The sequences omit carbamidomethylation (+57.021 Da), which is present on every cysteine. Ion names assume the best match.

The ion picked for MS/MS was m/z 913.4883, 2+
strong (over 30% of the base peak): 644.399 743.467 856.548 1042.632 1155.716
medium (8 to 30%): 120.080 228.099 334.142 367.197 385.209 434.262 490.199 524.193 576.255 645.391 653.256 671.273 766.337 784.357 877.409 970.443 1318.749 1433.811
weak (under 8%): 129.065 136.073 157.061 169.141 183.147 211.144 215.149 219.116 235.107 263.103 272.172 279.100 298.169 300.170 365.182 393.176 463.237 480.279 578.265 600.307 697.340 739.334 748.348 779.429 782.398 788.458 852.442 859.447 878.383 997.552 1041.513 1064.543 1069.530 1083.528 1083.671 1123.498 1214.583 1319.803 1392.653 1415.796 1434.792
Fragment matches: 120.080 [imm(F)] | 136.073 [imm(Y)] | 157.061 [b2-H2O] | 211.144 [internal PI] | 228.099 [b3-H2O] | 235.107 [internal FD-CO] | 263.103 [internal FD] | 279.100 [internal DY] | 300.170 [internal LW] | 334.142 [internal AFD] | 365.182 [a4] | 385.209 [internal PISS] | 393.176 [b4] | 434.262 [y4] | 463.237 [internal YLW] | 490.199 [b5-H2O] | 578.265 [internal DYLW] | 644.399 [y6] | 653.256 [b6-H2O] | 671.273 [b6] | 743.467 [y7] | 766.337 [b7-H2O] | 784.357 [b7] | 856.548 [y8] | 970.443 [b8] | 1042.632 [y9] | 1083.528 [b9] | 1155.716 [y10] | 1415.796 [y12-H2O] | 1433.811 [y12]
Candidate sequences:
#1 SSAFDYLWIVPISSIK (90%)
Molecular formula: C88H132N18O24
Calculated monoisotopic mass: 1824.9662 Da
Precursor mass error: -2.3 ppm
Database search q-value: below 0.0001
Precursor neutral mass: 1824.962 Da

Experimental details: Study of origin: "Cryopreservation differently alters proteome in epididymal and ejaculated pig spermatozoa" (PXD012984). The sample under study is from Sus scrofa domesticus. The sample: material: spermatozoa. The peptides result from digestion with trypsin. Acquisition was done on TripleTOF 5600.